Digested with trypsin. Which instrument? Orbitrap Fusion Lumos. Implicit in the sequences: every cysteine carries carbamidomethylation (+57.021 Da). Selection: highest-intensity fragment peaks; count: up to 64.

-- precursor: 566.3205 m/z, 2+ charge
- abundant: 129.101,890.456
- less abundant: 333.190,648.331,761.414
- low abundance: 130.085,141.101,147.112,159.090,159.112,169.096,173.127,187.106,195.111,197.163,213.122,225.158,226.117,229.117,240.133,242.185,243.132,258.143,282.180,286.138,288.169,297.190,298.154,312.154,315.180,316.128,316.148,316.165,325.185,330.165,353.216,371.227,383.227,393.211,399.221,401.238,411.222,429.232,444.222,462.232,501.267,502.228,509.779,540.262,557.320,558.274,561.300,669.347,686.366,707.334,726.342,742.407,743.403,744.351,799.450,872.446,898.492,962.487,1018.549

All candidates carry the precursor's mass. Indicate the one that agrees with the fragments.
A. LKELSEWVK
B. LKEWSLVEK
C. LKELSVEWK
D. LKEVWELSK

Which one? C, LKELSVEWK.

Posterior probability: 0.99
Labelled peaks: 129.101 -> y1-H2O | 890.456 -> y7 | 333.190 -> y2 | 761.414 -> y6 | 648.331 -> y5 | 509.779 -> y8++ | 371.227 -> b3 | 242.185 -> b2 | 872.446 -> y7-H2O | 147.112 -> y1 | 462.232 -> y3 | 444.222 -> y3-H2O | 159.090 -> imm(W) | 1018.549 -> y8 | 501.267 -> y8-NH3++ | 561.300 -> y4 | 130.085 -> y1-NH3 | 225.158 -> b2-NH3 | 353.216 -> b3-H2O | 799.450 -> b7 | 316.148 -> internal SVE | 312.154 -> internal ELS-H2O | 429.232 -> internal ELSV | 240.133 -> internal KE-H2O | 316.165 -> y2-NH3 | 315.180 -> y2-H2O | 330.165 -> internal ELS | 159.112 -> internal SV-CO | 316.128 -> internal EW | 169.096 -> internal SV-H2O | 258.143 -> internal KE | 743.403 -> y6-H2O | 187.106 -> internal SV | 229.117 -> internal VE | 557.320 -> precursor-H2O++ | 502.228 -> internal SVEW | 243.132 -> internal EL